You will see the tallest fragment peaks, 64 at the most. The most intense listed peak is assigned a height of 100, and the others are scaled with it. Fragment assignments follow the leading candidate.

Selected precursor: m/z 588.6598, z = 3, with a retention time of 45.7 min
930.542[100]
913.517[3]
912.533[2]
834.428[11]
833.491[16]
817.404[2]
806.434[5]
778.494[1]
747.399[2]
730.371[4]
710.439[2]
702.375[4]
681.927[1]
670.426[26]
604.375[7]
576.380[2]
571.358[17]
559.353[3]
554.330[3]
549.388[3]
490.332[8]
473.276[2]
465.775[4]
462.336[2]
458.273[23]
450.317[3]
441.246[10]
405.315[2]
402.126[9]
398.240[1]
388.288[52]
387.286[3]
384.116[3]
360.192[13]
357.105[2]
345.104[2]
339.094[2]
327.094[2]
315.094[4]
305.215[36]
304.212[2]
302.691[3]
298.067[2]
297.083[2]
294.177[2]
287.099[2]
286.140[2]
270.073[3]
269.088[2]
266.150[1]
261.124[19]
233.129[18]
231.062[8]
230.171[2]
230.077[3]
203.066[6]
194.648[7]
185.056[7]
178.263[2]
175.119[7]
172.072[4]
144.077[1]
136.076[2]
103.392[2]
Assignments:
175.119 y1 +R
458.273 y4 +PSV
571.358 y5 +L
670.426 y6 +V
833.491 y7 +Y
930.542 y8 +P
465.775 y8(2+)
681.927 y9(2+) +K(+304.21)
710.439 y10(2+) +G
231.062 b2 +DD
345.104 b3 +N
402.126 b4 +G
834.428 b5 +K(+304.21)
702.375 b10(2+)
441.246 y4-17
554.330 y5-17
912.533 y8-18
913.517 y8-17
327.094 b3-18
384.116 b4-18
817.404 b5-17
203.066 a2
806.434 a5
144.077 internal-NG-28
172.072 internal-NG
230.077 internal-DN
233.129 internal-PY-28
261.124 internal-PY
287.099 internal-DNG
360.192 internal-PYV
462.336 internal-GK(+304.21)-28
473.276 internal-PYVL
490.332 internal-GK(+304.21)
604.375 internal-NGK(+304.21)
136.076 imm. Y
305.215 intact tag
Proposed peptide: DDNGK(+304.21)PYVLPSVR, firm
Chemical formula: C72[13C]7H127N19[15N]2O24; Calculated monoisotopic mass: 1762.9538 Da; Precursor error: +2.1 ppm; Cleavages seen: 10 of 12; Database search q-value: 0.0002

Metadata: Organism: Mus musculus. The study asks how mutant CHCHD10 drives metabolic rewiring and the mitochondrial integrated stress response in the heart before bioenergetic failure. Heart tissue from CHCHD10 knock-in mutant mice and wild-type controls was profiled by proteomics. Sample details: material: heart. Digestion: trypsin. Instrument: Orbitrap Fusion Lumos (fragmentation by HCD).